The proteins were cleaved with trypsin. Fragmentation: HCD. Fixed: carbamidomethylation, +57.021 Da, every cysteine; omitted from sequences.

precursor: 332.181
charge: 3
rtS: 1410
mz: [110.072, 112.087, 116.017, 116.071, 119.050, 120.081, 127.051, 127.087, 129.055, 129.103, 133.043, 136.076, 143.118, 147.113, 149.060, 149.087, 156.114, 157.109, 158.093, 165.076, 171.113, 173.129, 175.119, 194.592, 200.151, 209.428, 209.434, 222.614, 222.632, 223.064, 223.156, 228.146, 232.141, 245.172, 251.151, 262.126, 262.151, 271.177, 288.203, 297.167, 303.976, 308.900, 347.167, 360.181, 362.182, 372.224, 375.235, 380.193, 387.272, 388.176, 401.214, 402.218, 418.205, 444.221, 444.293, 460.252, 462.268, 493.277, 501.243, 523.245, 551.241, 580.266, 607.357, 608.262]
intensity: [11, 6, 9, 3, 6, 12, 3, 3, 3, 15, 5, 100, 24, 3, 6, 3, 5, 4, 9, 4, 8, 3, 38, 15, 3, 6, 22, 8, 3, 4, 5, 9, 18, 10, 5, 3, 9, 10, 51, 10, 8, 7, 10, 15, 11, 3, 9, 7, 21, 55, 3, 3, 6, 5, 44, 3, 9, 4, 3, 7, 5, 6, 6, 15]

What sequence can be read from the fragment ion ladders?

The precursor sits at m/z 332.181 with charge 3+, so the neutral mass is 993.521 Da.

From a start of water plus a proton (19.018), the y ions read from the C-terminal end:
y1 175.119: +156.101 = R
y2 288.203: +113.084 = L/I
y3 387.272: +99.069 = V
y4 444.293: +57.021 = G
y5 607.357: +163.064 = Y
Step from the last y ion to MH+: 387.17 = an open gap

Reading from the N-terminal end, the b series starts at a proton (1.007):
b2 228.146: +227.139 = tentatively A + R, or L/I + N, or Q + V, order unknown
b3 388.176: +160.030 = C(+57.02)
b4 551.241: +163.065 = Y
b5 608.262: +57.021 = G
Delta (MH+ - H2O - last b): 368.26 = an open gap

That gives (227.139 Da)CYGVLR; these steps do not settle the rest. I and L are not distinguished.

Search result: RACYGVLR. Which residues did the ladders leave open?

RA accounts for the 227.139 gap (calc. 227.138).
Peptide mass: 993.518 Da (calculated).

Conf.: very strong, 99%
Peak labels: 112.087 (imm. R-NH3) | 133.043 (imm. C(cam)) | 136.076 (imm. Y) | 157.109 (y1-H2O) | 158.093 (y1-NH3) | 175.119 (y1) | 194.592 (b3^2) | 200.151 (a2) | 228.146 (b2) | 271.177 (y2-NH3) | 288.203 (y2) | 360.181 (a3) | 387.272 (y3) | 388.176 (b3) | 444.293 (y4) | 523.245 (a4) | 551.241 (b4) | 580.266 (a5) | 607.357 (y5) | 608.262 (b5)